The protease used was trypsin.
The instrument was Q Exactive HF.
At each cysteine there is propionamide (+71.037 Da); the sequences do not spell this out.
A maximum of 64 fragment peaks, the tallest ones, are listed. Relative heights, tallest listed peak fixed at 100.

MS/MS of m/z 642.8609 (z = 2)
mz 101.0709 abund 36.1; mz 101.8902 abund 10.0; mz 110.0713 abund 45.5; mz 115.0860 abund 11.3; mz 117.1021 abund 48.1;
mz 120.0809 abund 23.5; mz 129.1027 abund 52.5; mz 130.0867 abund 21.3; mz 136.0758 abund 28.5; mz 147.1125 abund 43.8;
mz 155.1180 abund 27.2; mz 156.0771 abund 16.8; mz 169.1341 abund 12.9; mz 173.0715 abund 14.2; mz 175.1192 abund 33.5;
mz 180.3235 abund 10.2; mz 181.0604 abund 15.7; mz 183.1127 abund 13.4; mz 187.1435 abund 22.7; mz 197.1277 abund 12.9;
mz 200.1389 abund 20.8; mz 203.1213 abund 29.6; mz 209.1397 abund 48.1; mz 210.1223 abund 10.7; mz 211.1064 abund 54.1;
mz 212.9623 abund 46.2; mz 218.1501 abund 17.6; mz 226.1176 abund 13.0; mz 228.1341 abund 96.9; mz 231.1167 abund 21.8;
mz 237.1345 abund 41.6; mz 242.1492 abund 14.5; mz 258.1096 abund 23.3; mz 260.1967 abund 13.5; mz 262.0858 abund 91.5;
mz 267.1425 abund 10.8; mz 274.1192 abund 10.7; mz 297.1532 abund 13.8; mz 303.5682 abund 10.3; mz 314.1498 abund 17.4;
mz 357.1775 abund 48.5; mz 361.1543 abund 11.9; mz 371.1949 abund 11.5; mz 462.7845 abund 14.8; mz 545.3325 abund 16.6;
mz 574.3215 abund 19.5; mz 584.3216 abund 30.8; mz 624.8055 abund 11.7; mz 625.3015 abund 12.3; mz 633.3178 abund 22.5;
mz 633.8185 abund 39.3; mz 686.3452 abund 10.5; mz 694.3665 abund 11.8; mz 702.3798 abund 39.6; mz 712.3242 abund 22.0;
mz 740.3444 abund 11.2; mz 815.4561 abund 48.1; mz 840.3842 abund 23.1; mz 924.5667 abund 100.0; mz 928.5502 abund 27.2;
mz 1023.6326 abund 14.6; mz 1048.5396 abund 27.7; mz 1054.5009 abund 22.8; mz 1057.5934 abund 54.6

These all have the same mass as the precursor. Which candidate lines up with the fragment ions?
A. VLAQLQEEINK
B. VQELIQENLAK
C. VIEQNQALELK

B. How many b and y ions match? 1 for A, 9 for B and 3 for C.

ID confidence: 0.99
Fragment assignments: imm. Q 101.0709 | y1-H2O 129.1027 | y1-NH3 130.0867 | y1 147.1125 | a2 200.1389 | b2-H2O 210.1223 | b2-NH3 211.1064 | y2 218.1501 | b2 228.1341 | b3 357.1775 | internal QEL 371.1949 | y5 574.3215 | y10-H2O 2+ 584.3216 | b6-NH3 694.3665 | y6 702.3798 | y7 815.4561 | y8 928.5502 | y9 1057.5934